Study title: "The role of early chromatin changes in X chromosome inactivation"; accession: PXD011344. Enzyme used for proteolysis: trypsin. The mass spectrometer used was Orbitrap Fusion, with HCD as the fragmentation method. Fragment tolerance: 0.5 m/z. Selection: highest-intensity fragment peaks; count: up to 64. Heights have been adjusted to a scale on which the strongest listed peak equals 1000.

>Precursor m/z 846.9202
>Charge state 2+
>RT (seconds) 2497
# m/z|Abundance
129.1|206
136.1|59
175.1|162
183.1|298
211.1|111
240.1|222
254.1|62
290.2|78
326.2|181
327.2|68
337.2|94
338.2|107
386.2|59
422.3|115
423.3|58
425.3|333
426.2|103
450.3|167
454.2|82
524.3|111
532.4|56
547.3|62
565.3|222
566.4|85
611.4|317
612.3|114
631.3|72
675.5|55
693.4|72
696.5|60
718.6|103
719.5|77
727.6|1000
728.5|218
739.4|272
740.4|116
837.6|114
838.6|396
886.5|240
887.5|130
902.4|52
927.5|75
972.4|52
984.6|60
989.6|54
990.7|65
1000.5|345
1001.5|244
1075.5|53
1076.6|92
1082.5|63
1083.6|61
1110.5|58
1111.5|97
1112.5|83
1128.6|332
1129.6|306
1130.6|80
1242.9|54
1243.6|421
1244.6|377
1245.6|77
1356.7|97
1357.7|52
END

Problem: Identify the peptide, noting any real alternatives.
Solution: [Gln->pyro-Glu]-QKPIDQNFQSVSYR
Conf.: 0.99

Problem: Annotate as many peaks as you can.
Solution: y12++ 727.6, y10 1243.6, y10 isotope 1244.6, y8 1000.5, y3 425.3, y9 1128.6, y5 611.4, y6 739.4, y8 isotope 1001.5, y7 886.5, b5 565.3, b2 240.1, b4 450.3, y1 175.1, y7 isotope 887.5, y6 isotope 740.4, a4 422.3, y5 isotope 612.3, y4 524.3, y2 338.2, y3 isotope 426.2, y9-NH3 1111.5, y11 1356.7, b3 337.2, b5 isotope 566.4, y9-NH3 isotope 1112.5, b6 693.4, b9 1082.5, b5-H2O 547.3, immonium Y 136.1, y9-H2O 1110.5, y11 isotope 1357.7

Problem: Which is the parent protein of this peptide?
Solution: Protein Shroom4 (Shroom4, Q1W617), residues 797 to 810.

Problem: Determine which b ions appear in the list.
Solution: b2, b3, b4, b5, b6 and b9.